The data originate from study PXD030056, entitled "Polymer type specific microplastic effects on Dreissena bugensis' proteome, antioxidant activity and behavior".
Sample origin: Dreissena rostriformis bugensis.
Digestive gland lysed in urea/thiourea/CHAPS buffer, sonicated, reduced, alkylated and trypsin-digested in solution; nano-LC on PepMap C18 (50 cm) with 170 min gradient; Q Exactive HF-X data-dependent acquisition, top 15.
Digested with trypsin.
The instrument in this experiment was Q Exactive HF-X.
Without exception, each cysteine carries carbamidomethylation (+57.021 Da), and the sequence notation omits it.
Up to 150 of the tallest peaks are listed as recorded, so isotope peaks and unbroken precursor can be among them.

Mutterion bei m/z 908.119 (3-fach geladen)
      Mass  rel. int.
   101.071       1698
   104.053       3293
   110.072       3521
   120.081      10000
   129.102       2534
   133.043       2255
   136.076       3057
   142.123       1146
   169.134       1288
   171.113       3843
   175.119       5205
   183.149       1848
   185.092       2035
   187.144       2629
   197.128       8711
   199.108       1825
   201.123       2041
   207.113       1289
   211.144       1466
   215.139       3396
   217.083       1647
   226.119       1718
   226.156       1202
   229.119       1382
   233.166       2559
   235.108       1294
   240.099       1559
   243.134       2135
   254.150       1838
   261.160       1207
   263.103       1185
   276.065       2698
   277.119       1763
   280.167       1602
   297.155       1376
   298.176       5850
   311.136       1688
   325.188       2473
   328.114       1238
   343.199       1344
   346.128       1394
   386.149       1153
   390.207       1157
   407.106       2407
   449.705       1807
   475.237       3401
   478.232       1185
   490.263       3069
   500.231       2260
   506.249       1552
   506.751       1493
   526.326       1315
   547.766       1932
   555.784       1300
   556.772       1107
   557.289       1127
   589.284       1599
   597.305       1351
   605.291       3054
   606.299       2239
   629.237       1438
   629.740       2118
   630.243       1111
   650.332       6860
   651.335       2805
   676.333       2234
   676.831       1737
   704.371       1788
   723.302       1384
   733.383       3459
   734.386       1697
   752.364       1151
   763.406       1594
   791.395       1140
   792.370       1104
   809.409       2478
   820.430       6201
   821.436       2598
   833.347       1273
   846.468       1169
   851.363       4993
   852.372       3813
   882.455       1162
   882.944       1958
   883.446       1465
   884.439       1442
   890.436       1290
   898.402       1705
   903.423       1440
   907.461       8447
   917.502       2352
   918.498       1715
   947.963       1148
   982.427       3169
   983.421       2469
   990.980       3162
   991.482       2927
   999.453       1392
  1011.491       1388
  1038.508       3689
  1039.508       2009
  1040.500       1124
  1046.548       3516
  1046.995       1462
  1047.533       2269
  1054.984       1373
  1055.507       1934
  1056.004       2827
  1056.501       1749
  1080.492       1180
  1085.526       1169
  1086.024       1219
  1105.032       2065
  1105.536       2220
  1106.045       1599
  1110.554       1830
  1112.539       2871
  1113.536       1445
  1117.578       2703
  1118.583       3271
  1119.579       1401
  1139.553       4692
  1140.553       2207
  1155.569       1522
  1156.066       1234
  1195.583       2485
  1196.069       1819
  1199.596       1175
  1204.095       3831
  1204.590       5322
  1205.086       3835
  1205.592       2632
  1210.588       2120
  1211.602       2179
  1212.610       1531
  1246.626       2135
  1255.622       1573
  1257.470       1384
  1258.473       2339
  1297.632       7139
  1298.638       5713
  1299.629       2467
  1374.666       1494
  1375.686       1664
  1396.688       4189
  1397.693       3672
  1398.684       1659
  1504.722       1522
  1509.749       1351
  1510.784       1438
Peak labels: 175.119 y1 +R, 650.332 y5, 763.406 y6 +I, 820.430 y7 +G, 1038.508 y9 +MS, 1139.553 y10 +T, 1210.588 y11 +A, 1297.632 y12 +S, 1396.688 y13 +V, 1509.749 y14 +L, 1105.032 y20²⁺, 1155.569 y21²⁺ +T, 1204.095 y22²⁺ +P, 215.139 b2 +LT, 890.436 y8-NH3, 197.128 b2-H2O, 298.176 b3-H2O, 1195.583 b11-H2O, 704.371 b13-H2O²⁺, 187.144 a2, 104.053 M immonium, 110.072 H immonium, 133.043 C(cam) immonium, 136.076 Y immonium, 651.335 y5 iso1, 821.436 y7 iso1, 1039.508 y9 iso1, 1105.536 y20²⁺ iso1, 1106.045 y20²⁺ iso2, 1140.553 y10 iso1, 1156.066 y21²⁺ iso1, 1204.590 y22²⁺ iso1, 1205.086 y22²⁺ iso2, 1205.592 y22²⁺ iso3, 1211.602 y11 iso1, 1212.610 y11 iso2, 1298.638 y12 iso1, 1397.693 y13 iso1
Possible identities:
- LTTPTYGDLNHLVSATMSGITTCLR - confident
Modifications: only the fixed ones
Molecular formula: C116H192N32O39S2
Theoretical neutral mass: 2721.3466 Da
Share of listed intensity explained: 37%